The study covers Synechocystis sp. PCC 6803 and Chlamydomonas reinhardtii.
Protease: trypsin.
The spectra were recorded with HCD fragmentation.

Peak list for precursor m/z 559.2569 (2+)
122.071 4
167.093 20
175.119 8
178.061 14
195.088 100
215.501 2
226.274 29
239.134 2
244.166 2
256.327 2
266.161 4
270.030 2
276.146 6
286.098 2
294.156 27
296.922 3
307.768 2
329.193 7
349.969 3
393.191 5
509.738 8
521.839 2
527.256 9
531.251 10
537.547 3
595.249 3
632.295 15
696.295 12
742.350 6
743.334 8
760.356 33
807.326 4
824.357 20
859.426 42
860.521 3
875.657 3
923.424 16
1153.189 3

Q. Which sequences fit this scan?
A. GHVQTSDAM[+15.9949]R
Conf.: very strong, 99%

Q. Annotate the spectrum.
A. {"a2": 167.093, "y1": 175.119, "b2": 195.088, "a3": 266.161, "b3-H2O": 276.146, "b3": 294.156, "y3-CH4SO": 329.193, "y3": 393.191, "parent-CH4SO^2": 527.256, "y5-CH4SO": 531.251, "y5": 595.249, "y6-CH4SO": 632.295, "y6": 696.295, "y7-CH4SO": 760.356, "y7-NH3": 807.326, "y7": 824.357, "y8-CH4SO": 859.426, "y8": 923.424}